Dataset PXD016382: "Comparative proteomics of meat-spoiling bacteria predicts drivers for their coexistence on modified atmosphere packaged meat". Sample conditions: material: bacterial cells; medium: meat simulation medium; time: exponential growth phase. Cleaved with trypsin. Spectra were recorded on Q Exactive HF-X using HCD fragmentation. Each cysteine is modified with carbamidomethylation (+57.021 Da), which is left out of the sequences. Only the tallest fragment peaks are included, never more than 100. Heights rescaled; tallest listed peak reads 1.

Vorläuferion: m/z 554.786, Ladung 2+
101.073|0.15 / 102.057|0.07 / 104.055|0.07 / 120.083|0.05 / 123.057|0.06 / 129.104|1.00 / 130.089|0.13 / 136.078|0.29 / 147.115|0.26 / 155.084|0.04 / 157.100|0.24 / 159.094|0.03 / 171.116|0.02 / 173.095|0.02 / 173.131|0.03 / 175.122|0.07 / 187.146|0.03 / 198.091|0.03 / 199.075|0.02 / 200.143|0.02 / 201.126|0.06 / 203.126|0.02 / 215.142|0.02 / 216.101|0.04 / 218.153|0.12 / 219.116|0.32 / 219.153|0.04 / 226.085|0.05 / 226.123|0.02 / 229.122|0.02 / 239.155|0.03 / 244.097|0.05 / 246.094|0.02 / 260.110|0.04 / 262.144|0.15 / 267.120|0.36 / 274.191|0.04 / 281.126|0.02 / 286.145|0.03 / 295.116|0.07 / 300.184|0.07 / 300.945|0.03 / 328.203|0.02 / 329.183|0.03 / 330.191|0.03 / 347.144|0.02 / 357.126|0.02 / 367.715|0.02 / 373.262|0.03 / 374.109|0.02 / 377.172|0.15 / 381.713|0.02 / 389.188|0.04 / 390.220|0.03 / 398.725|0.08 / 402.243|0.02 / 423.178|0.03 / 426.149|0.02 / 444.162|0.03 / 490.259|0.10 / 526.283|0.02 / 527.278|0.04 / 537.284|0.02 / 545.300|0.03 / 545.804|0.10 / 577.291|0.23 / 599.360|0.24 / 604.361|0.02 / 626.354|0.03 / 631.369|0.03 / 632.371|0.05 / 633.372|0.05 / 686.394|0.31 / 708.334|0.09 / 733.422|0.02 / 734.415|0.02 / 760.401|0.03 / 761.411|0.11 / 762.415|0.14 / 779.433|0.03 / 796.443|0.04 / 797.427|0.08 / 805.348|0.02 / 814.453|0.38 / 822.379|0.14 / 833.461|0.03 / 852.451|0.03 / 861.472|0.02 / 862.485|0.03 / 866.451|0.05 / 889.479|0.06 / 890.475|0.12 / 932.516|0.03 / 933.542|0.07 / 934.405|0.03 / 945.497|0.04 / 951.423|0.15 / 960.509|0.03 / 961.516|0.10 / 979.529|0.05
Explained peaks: 814.453 -> y(7), 267.120 -> a(2), 686.394 -> y(6), 136.078 -> imm Y, 599.360 -> y(5), 101.073 -> imm Q, 797.427 -> y(7)-NH3, 398.725 -> y(7)-H2O^2+, 104.055 -> imm M, 295.116 -> b(2), 102.057 -> imm E, 300.184 -> y(5)^2+, 175.122 -> y(1), 945.497 -> y(8), 274.191 -> y(2), 796.443 -> y(7)-H2O, 423.178 -> b(3), 373.262 -> y(3), 347.144 -> internal-MQS
Matches: {"YMQSPEVVR": "99%"}
PTMs: none | Calculated monoisotopic mass: 1107.5383 Da | Share of listed intensity explained: 30% | Bonds covered: 7 of 8 | Protein: DEAD-box ATP-dependent RNA helicase CshA (cshA, A0A2X0QDV6) | Location: 196-204 | Taxon: Brochothrix thermosphacta | Neutral mass: 1107.557 Da | Order taken from the database: P5-E6